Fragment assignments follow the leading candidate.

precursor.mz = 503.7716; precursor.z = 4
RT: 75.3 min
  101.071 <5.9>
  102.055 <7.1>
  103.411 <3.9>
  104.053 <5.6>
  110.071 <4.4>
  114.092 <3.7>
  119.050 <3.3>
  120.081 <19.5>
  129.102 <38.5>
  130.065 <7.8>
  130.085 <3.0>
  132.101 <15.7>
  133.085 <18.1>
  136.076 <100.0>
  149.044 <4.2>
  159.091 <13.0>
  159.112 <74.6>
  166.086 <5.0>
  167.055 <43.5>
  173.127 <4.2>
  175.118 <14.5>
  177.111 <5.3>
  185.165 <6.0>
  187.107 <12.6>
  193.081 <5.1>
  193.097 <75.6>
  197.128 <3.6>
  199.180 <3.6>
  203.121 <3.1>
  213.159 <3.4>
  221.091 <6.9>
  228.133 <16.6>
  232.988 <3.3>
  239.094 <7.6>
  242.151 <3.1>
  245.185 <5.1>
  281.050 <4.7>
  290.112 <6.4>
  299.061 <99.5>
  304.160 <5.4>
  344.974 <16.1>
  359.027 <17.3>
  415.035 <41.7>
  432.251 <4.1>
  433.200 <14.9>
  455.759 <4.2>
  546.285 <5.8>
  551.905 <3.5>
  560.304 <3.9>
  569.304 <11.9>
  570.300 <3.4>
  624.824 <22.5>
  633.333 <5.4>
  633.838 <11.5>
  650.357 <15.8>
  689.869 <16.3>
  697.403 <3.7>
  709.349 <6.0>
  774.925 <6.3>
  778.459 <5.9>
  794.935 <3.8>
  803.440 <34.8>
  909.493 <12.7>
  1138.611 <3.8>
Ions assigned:
175.118  y1
304.160  y2
432.251  y3
650.357  y5
778.459  y6
909.493  y7
569.304  y9²⁺
633.333  y10²⁺
689.869  y11²⁺
774.925  y13²⁺
803.440  y14²⁺
221.091  b2
570.300  b16³⁺
560.304  y9-H2O²⁺
624.824  y10-NH3²⁺
794.935  y14-NH3²⁺
290.112  b3-H2O
193.097  a2
159.112  SV-CO internal
187.107  SV internal
228.133  GGL internal
242.151  LQ internal
101.071  Imm-Q
102.055  Imm-E
104.053  Imm-M
120.081  Imm-F
136.076  Imm-Y
Peptide candidates:
* GYSVGGLLQEVMKFAKER, probability 99%
PTMs: none
Monoisotopic mass: 2011.0561 Da
Mass error: +0.6 ppm
Bonds covered: 12 of 17
Protein: A-kinase anchor protein 4 (AKAP4, Q5JQC9)
Residues: 815-832

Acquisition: organism=Homo sapiens. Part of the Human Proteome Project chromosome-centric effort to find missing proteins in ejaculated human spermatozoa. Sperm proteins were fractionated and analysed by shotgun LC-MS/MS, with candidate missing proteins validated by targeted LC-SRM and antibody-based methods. Experimental condition: material: ejaculated spermatozoa. The digest was prepared with trypsin. Fragmentation was carried out by HCD.